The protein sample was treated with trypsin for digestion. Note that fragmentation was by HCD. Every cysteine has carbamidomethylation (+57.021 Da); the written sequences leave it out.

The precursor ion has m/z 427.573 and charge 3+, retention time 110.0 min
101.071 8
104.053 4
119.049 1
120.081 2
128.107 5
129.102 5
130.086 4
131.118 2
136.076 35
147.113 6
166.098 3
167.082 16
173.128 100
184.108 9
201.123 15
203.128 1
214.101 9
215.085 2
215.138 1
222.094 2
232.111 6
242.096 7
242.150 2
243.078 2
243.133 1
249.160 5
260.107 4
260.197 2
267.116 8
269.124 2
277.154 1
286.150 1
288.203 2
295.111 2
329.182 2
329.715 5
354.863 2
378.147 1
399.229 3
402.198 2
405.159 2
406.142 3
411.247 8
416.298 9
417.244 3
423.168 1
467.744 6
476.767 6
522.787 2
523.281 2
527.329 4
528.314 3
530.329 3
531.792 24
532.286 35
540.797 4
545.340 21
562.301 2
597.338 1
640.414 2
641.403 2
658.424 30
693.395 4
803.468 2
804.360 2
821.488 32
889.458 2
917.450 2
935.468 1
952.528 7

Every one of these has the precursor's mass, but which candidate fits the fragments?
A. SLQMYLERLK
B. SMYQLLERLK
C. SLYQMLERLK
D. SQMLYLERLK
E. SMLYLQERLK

Answer A: SLQMYLERLK. The b and y ion matches total 14 for A, 7 for B, 9 for C, 9 for D and 5 for E.

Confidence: secure, 99%
Ion assignments:
imm(Q): 101.071
imm(M): 104.053
y1-H2O: 129.102
y1-NH3: 130.086
imm(Y): 136.076
y1: 147.113
a2: 173.128
b2: 201.123
int(LE-CO): 215.138
int(QM-CO): 232.111
int(LQ): 242.150
int(LE): 243.133
int(YL-CO): 249.160
int(QM): 260.107
y2: 260.197
int(MY-CO): 267.116
int(YL): 277.154
int(ER): 286.150
int(MY): 295.111
b3: 329.182
y5 2+: 329.715
y6 2+: 411.247
y3: 416.298
int(QMY): 423.168
y7 2+: 476.767
y4-H2O: 527.329
y4-NH3: 528.314
y8-H2O 2+: 531.792
y8-NH3 2+: 532.286
y8 2+: 540.797
y4: 545.340
int(YLER): 562.301
y9 2+: 597.338
y5-H2O: 640.414
y5-NH3: 641.403
y5: 658.424
y6: 821.488
y7: 952.528